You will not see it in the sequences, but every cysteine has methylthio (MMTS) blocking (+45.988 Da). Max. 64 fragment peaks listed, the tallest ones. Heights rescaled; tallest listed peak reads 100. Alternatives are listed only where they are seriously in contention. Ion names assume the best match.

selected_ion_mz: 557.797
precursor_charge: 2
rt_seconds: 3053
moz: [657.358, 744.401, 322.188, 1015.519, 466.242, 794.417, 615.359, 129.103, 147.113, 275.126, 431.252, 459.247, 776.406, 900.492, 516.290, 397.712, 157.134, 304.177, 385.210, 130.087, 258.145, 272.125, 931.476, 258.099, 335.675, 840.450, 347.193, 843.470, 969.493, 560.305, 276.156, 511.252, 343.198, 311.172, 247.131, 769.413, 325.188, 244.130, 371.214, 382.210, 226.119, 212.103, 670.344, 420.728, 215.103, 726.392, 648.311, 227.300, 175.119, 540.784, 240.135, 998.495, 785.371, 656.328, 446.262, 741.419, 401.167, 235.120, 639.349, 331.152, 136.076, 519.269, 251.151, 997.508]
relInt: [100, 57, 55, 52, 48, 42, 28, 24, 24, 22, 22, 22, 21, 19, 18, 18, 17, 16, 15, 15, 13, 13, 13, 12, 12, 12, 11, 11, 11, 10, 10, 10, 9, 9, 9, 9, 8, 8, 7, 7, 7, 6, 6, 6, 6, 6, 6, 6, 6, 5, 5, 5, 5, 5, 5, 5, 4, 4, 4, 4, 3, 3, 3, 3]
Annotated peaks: 175.119 -> y1; 215.103 -> b2; 244.130 -> a3; 272.125 -> b3; 385.210 -> internal-GVEV; 401.167 -> internal-N[Deamidated]GVE; 516.290 -> y4; 615.359 -> y5; 726.392 -> y6-H2O; 744.401 -> y6; 843.470 -> y7; 900.492 -> y8; 997.508 -> y9-H2O; 998.495 -> y9-NH3; 1015.519 -> y9
Candidates, best first:
- VN[Deamidated]GVEVNNLR [firm, 99%]
PTMs: deamidation on N2
Formula: C46H79N15O17
Bond coverage: 7 of 9
Measured neutral mass: 1113.579 Da
Order taken from the database: N7-L9

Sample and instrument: Sample from Arabidopsis thaliana. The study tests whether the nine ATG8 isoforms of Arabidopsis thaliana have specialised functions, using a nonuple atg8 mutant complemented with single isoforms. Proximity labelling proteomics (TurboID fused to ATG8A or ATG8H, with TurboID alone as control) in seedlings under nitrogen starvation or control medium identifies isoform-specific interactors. Recorded for this sample: strain: Col-0; material: seedlings, 7-day-old; extract: streptavidin pull-down of biotinylated proteins, on-bead trypsin digest. Proteins were digested with trypsin. Instrument: Orbitrap Exploris 480 (fragmentation by HCD).